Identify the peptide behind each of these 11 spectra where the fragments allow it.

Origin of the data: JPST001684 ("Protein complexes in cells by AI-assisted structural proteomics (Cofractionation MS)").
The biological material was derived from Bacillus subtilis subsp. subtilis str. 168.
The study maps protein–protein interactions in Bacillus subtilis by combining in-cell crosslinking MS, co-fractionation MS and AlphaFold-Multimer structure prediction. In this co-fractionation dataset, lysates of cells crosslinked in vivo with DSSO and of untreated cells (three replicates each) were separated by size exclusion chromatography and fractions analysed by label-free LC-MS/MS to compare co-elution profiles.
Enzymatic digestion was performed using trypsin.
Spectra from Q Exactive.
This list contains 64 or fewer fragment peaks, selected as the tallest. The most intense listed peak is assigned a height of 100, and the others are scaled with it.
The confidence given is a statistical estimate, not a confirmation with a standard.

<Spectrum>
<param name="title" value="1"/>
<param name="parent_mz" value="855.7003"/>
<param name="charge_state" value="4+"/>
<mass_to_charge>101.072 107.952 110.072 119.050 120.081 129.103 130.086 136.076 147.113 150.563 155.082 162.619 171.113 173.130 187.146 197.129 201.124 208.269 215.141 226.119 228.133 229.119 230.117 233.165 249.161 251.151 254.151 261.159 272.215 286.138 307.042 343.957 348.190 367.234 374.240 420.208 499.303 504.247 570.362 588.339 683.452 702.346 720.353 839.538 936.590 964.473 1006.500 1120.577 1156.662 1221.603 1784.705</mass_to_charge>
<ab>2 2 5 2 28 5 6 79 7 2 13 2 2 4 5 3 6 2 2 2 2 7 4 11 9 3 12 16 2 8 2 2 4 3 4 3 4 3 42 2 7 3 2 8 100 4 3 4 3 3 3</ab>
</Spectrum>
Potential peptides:
- IFSSSPTPFGAEANTQTSVIDLGYPGVLPVLNK (0.90)
Cleavages seen: 11 of 32
Precursor neutral mass: 3418.772 Da
Labelled peaks: y1 147.113, y3 374.240, y5 570.362, y6 683.452, y8 839.538, y9 936.590, y11 1156.662, b2 261.159, b3 348.190, b7 720.353, b9 964.473, y1-H2O 129.103, y1-NH3 130.086, b5-H2O 504.247, b7-H2O 702.346, a2 233.165, int PG 155.082, int LG 171.113, int PV 197.129, int ID-CO 201.124, int LN 228.133, int ID 229.119, int PGV 254.151, int SPT 286.138, int PGVL 367.234, imm(Q) 101.072, imm(F) 120.081, imm(Y) 136.076

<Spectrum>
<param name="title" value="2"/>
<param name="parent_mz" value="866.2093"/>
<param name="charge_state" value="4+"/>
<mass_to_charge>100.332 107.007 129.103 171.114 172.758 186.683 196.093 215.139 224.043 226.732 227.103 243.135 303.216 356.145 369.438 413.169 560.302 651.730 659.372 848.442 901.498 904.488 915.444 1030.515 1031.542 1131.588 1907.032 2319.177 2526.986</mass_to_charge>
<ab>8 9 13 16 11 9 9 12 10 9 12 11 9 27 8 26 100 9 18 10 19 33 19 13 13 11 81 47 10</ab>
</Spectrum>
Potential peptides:
- SGNKLVLNVGYSHPVEIVPEEGIEIEVPSQTK (0.60)
Precursor neutral mass: 3460.808 Da
Labelled peaks: y5 560.302, y6 659.372, y8 901.498, b17++ 904.488, b18 1907.032, b21++ 1131.588, b22 2319.177, y1-H2O 129.103, int GI 171.114, int EI-CO 215.139, int PE 227.103, int EI 243.135, int PEE 356.145

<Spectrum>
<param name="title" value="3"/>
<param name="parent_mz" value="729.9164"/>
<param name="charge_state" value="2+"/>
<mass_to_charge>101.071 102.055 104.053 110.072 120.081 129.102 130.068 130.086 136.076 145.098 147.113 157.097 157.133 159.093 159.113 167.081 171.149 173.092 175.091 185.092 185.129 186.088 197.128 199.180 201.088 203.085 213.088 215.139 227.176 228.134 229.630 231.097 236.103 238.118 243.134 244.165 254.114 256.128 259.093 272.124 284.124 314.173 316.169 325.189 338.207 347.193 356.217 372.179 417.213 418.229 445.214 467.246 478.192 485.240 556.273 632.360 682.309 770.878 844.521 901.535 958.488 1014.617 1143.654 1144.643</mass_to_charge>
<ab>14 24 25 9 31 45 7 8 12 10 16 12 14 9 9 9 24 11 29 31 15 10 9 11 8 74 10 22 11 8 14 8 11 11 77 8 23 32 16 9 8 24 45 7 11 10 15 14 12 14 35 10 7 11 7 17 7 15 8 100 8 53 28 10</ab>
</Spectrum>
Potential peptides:
- MALELGLVTIAAEK (0.99)
Cleavages seen: 9 of 13
Precursor neutral mass: 1457.818 Da
Labelled peaks: y1 147.113, y3 347.193, y4 418.229, y6 632.360, y8 844.521, y9 901.535, y10 1014.617, y11 1143.654, b2 203.085, b3 316.169, b4 445.214, y1-H2O 129.102, y1-NH3 130.086, a2 175.091, a4 417.213, int AAE-H2O 254.114, int AAE 272.124, int ALE 314.173, int LEL-H2O 338.207, int LEL 356.217, imm(E) 102.055, imm(M) 104.053

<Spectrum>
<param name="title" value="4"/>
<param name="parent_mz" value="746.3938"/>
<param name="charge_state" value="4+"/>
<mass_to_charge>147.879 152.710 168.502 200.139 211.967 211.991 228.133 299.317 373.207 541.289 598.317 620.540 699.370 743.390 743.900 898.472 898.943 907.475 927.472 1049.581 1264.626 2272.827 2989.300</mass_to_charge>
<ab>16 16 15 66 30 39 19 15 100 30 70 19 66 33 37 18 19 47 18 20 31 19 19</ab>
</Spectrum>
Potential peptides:
- GRPSDNPLIVHIADISQLEDLTGPAPEK (0.90)
Cleavages seen: 7 of 27
Precursor neutral mass: 2981.546 Da
Labelled peaks: y3 373.207, y5 541.289, y6 598.317, y7 699.370, y9 927.472, b14++ 743.390, b17++ 907.475, b17-H2O++ 898.472

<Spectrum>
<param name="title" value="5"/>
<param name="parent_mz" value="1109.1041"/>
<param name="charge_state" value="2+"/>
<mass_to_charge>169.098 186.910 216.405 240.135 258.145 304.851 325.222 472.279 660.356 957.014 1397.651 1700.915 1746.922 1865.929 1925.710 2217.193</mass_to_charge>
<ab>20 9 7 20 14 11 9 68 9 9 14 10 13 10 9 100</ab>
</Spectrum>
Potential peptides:
- APAIFVVQNNRYAISTPVEK (0.60)
Precursor neutral mass: 2216.194 Da
Labelled peaks: y4 472.279, y6 660.356, b2 169.098, b3 240.135, y2-H2O 258.145, y15-NH3 1700.915, parent 2217.193

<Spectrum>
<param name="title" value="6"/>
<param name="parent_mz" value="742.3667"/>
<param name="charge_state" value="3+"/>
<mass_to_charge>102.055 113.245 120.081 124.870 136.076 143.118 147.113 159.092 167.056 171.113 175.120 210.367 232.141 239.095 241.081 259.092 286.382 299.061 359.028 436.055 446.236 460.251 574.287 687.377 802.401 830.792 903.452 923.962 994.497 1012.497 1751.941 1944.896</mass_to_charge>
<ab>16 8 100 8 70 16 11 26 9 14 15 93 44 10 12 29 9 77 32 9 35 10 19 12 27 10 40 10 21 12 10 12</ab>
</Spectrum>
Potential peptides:
- EELGDRIAQFYTDLNIDGR (0.99)
Cleavages seen: 9 of 18
Precursor neutral mass: 2224.078 Da
Labelled peaks: y1 175.120, y2 232.141, y4 460.251, y5 574.287, y6 687.377, y7 802.401, y8 903.452, b2 259.092, b9 1012.497, b2-H2O 241.081, b9-H2O 994.497, a1 102.055, int LG-CO 143.118, int LG 171.113, imm(F) 120.081, imm(Y) 136.076

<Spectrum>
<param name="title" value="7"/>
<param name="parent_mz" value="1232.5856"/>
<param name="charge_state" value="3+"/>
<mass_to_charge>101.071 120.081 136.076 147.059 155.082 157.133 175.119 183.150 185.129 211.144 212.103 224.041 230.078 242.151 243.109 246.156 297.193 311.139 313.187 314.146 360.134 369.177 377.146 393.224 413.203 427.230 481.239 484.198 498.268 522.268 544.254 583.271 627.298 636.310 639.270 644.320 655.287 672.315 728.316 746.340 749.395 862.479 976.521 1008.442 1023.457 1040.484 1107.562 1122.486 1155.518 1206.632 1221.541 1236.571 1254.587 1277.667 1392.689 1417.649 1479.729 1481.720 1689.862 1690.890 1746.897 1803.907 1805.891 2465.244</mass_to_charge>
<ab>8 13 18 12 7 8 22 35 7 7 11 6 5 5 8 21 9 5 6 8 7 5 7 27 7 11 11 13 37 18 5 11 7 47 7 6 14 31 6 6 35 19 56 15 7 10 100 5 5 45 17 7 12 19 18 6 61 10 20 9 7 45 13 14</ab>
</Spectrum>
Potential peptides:
- ALQNAC[+71.0371]PDGVDVYFDNVGGPISDAVMNLLNEFAR (0.90)
Precursor neutral mass: 3694.735 Da
Labelled peaks: y1 175.119, y2 246.156, y3 393.224, y4 522.268, y5 636.310, y6 749.395, y7 862.479, y8 976.521, y9 1107.562, y10 1206.632, y11 1277.667, y12 1392.689, y13 1479.729, y15 1689.862, y16 1746.897, y17 1803.907, b2 185.129, b3 313.187, b4 427.230, b5 498.268, b6 672.315, b10 1040.484, b11 1155.518, b12 1254.587, b13 1417.649, b5-NH3 481.239, b6-NH3 655.287, b10-NH3 1023.457, b12-H2O 1236.571, a2 157.133, a6 644.320, int GP 155.082, int PI-CO 183.150, int PI 211.144, int GGP 212.103, int DN 230.078, int LQ 242.151, int QN 243.109, int YF 311.139, int QNA 314.146, int NAC[+71.0371] 360.134, int PDGV 369.177, int FDN 377.146, int PISD 413.203, int PDGVDV 583.271, imm(Q) 101.071, imm(F) 120.081, imm(Y) 136.076

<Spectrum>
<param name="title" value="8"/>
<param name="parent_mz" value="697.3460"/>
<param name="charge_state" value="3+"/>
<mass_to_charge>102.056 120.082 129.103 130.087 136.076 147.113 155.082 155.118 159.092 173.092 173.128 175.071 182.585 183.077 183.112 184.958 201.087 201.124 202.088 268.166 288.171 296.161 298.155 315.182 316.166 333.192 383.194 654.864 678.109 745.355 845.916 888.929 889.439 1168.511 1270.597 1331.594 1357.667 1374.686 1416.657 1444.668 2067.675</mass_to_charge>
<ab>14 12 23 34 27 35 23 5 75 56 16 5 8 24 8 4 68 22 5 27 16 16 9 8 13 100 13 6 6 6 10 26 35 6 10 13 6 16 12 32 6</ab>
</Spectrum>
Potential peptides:
- EAISSIDSPYRDFYIWK (0.90)
Cleavages seen: 6 of 16
Precursor neutral mass: 2089.016 Da
Labelled peaks: y1 147.113, y2 333.192, y10 1374.686, y11++ 745.355, y14++ 888.929, b2 201.087, y1-H2O 129.103, y1-NH3 130.087, y2-H2O 315.182, y2-NH3 316.166, y10-NH3 1357.667, b2-H2O 183.077, b3-H2O 296.161, b4-H2O 383.194, a1 102.056, a2 173.092, int IS-CO 173.128, int SS 175.071, int IS-H2O 183.112, int IS 201.124, imm(F) 120.082, imm(Y) 136.076, imm(W) 159.092, y14++ M+1 889.439

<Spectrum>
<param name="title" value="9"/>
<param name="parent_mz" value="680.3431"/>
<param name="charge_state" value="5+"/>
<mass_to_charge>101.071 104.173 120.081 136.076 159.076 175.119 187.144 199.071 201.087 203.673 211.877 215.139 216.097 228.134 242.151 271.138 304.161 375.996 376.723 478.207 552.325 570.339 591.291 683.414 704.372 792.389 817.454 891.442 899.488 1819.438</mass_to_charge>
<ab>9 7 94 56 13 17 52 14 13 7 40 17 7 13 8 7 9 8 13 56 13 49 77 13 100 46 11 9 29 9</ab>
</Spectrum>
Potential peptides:
- RGLAATISEFINAAEYIMSQGNDQIILC[+71.0371]ER (0.90)
Precursor neutral mass: 3396.679 Da
Labelled peaks: y1 175.119, y2 304.161, y3 478.207, y4 591.291, y5 704.372, y6 817.454, b6 570.339, b7 683.414, b9 899.488, b6-H2O 552.325, b8-H2O++ 376.723, int TI-CO 187.144, int AE 201.087, int TI 215.139, int SQ 216.097, int IN 228.134, int QI 242.151, imm(Q) 101.071, imm(F) 120.081, imm(Y) 136.076

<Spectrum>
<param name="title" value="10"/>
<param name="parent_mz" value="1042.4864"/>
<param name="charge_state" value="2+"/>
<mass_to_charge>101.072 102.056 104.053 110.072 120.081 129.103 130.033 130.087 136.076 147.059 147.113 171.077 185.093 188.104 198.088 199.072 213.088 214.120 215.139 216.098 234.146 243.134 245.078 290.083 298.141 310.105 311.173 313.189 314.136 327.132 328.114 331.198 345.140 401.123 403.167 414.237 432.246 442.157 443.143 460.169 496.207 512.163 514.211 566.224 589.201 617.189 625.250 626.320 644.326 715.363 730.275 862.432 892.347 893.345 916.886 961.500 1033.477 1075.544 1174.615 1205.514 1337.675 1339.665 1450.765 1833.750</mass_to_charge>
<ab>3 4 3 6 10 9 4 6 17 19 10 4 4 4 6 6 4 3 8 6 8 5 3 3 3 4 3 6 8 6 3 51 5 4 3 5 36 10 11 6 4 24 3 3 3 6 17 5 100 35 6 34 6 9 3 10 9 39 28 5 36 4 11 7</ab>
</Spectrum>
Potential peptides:
- QSEDC[+71.0371]LYVNVFAPDTPSK (0.90)
Precursor neutral mass: 2082.958 Da
Labelled peaks: y1 147.113, y2 234.146, y3 331.198, y4 432.246, y6 644.326, y7 715.363, y8 862.432, y9 961.500, y10 1075.544, y11 1174.615, y12 1337.675, y13 1450.765, b2 216.098, b3 345.140, b4 460.169, y1-H2O 129.103, y1-NH3 130.087, y3-H2O 313.189, y4-H2O 414.237, y6-H2O 626.320, b2-H2O 198.088, b2-NH3 199.072, b3-H2O 327.132, b3-NH3 328.114, b4-H2O 442.157, b4-NH3 443.143, b5-NH3 617.189, b6-NH3 730.275, b7-H2O 892.347, b10-NH3 1205.514, a1 101.072, a2 188.104, parent-H2O++ 1033.477, int PS 185.093, int PD 213.088, int VN 214.120, int ED 245.078, int DC[+71.0371] 290.083, int PDT 314.136, int DC[+71.0371]L 403.167, imm(E) 102.056, imm(F) 120.081, imm(Y) 136.076

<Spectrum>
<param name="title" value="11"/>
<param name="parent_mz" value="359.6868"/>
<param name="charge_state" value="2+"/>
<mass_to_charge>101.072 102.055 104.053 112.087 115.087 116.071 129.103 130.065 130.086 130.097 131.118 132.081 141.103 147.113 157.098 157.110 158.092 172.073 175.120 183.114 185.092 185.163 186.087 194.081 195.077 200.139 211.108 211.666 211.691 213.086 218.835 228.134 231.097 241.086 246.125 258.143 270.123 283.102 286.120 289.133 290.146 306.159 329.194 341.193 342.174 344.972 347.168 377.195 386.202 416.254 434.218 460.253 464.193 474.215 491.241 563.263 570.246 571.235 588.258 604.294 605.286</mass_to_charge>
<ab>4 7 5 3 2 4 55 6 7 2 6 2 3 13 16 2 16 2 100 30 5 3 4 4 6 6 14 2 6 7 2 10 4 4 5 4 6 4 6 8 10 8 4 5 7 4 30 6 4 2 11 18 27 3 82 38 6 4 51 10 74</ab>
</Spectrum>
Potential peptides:
- LNGGAMR (0.99)
Cleavages seen: 6 of 6
Precursor neutral mass: 717.359 Da
Labelled peaks: y1 175.120, y2 306.159, y3 377.195, y4 434.218, y5 491.241, y5++ 246.125, y6 605.286, b2 228.134, b4 342.174, y1-H2O 157.110, y1-NH3 158.092, y2-NH3 289.133, y5-NH3 474.215, y6-NH3 588.258, b2-NH3 211.108, a2 200.139, int NG 172.073, int GGA 186.087, imm(M) 104.053, imm(R-NH3) 112.087